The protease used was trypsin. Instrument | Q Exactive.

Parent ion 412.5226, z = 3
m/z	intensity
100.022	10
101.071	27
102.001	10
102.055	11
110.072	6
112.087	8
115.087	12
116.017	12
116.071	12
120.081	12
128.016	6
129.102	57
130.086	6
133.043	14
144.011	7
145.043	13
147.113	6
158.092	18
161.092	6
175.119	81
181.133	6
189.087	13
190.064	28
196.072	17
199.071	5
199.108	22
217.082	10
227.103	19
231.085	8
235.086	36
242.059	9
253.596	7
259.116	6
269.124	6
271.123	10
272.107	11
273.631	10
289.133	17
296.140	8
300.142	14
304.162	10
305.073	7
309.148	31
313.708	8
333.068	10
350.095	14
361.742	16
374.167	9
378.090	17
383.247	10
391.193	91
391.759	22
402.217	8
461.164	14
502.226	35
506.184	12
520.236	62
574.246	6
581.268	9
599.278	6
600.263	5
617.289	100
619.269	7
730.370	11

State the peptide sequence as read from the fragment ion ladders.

Precursor m/z = 412.5226, charge = 3+, neutral mass = 1234.546 Da.

y series from the C-terminal end, starting value H2O + H+ (19.018):
y1 175.119: +156.101 = R
y2 304.162: +129.043 = E
y3 391.193: +87.031 = S
y4 520.236: +129.043 = E
y5 617.289: +97.053 = P
y6 730.370: +113.081 = L/I
Mass difference, last y ion to MH+: 505.18 = residues not identified by this step

The b ladder begins at 1.007 (a proton) and is read from the N-terminus:
b 378.090: +377.083 = residues not identified by this step
b 506.184: +128.094 = K
b 619.269: +113.085 = L/I

Partial sequence: <377.083>KLPESER. Leu and Ile weigh the same, so both are written L.

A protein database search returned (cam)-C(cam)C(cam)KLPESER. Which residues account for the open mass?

377.083 = (cam)-C(cam)C(cam) (calculated 377.083)
The peptide's calculated mass is 1234.543 Da.

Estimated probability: 0.90
Assigned peaks:
175.119: y1
304.162: y2
391.193: y3
520.236: y4
617.289: y5
309.148: y5^2
730.370: y6
378.090: b2
506.184: b3
253.596: b3^2
619.269: b4
158.092: y1-NH3
374.167: y3-NH3
502.226: y4-H2O
599.278: y5-H2O
600.263: y5-NH3
300.142: y5-H2O^2
190.064: a1
350.095: a2
189.087: int(ES-CO)
199.071: int(ES-H2O)
199.108: int(PE-CO)
217.082: int(ES)
227.103: int(PE)
289.133: int(C(cam)K)
402.217: int(C(cam)KL)
102.055: imm E
112.087: imm R-NH3
133.043: imm C(cam)